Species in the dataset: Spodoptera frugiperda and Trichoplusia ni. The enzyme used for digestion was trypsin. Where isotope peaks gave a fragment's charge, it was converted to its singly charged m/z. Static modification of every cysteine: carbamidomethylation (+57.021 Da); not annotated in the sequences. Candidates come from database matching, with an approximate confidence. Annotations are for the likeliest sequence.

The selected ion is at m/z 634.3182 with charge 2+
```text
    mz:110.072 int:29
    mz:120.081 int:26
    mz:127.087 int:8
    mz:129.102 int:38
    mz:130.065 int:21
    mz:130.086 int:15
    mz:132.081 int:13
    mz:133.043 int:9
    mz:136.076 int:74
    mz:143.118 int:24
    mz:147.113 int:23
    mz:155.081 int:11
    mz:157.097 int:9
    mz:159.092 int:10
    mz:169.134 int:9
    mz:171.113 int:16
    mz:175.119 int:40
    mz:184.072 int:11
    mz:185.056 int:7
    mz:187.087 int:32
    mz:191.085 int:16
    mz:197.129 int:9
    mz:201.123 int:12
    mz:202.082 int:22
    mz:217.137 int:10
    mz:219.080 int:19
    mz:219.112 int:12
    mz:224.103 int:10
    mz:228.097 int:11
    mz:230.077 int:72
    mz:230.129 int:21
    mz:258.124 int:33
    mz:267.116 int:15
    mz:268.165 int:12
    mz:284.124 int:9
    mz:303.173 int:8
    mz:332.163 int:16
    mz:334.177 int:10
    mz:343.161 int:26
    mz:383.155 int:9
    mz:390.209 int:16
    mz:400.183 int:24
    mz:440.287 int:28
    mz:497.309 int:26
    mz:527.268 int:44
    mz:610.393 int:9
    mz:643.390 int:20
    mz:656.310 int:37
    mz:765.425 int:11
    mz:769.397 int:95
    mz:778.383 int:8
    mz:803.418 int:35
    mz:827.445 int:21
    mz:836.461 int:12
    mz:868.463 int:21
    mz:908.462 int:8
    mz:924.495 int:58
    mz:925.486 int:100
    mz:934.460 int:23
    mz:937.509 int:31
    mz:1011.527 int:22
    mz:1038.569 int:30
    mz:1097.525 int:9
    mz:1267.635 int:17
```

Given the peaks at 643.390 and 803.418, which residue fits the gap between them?
The step is 160.028; cysteine (C) with carbamidomethylation has residue mass 160.031 and matches it.

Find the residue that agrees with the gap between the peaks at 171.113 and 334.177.
Gap 163.064: tyrosine (Y), residue mass 163.063.

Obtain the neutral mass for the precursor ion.
1266.622 Da, which is the difference m/z − 1.00728 multiplied by 2.

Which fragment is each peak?
m/z 175.119: y1
m/z 643.390: y6
m/z 803.418: y7
m/z 934.460: y8
m/z 1097.525: y9
m/z 171.113: b2
m/z 334.177: b3
m/z 143.118: a2
m/z 1267.635: p
m/z 133.043: Imm-C(cam)
m/z 136.076: Imm-Y

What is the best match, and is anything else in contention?
1) AVYMCGVQLAR (prob. 0.99)

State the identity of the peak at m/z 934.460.
The annotation at m/z 934.460 is y8, which stands for the last 8 residues (MCGVQLAR), charge 1+.